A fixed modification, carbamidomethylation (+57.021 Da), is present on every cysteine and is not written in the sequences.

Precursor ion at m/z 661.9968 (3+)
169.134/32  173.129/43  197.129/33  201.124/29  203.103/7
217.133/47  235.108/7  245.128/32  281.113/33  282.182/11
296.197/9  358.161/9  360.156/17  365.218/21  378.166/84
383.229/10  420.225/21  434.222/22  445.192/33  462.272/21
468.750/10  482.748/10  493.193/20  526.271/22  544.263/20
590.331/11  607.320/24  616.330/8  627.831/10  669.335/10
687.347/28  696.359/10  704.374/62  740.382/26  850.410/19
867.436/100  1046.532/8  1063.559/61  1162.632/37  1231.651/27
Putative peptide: KSFVQNYPVVSIEDPFD (99%)
Precursor error: +3.0 ppm; Intensity explained: 82%; Bonds covered: 10 of 16; Protein's organism: Mus musculus; Precursor neutral mass: 1982.969 Da; Stretches of unproven order: K1-V4, S11-E13, F16-D17
Marked peaks: y2 +FD 281.11; y3 +P 378.17; y4 +D 493.19; b4 462.27; b5 +Q 590.33; b6 +N 704.37; b7 +Y 867.44; b7^2 434.22; b8^2 +P 482.75; b9 +V 1063.56; b10 +V 1162.63; y3-H2O 360.16; b6-NH3 687.35; b7-NH3 850.41; b9-NH3 1046.53; b11-H2O 1231.65; b11-H2O^2 616.33; int(PV-CO) 169.13; int(SI-CO) 173.13; int(PV) 197.13; int(SI) 201.12; int(PF-CO) 217.13; int(SF) 235.11; int(PF) 245.13; int(PVV) 296.20; int(IED) 358.16; int(PVVS) 383.23; int(SIED) 445.19

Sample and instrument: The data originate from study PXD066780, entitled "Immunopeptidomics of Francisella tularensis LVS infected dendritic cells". The peptides under study were measured in the absence of a protease digestion step. The mass spectrometer was Q Exactive.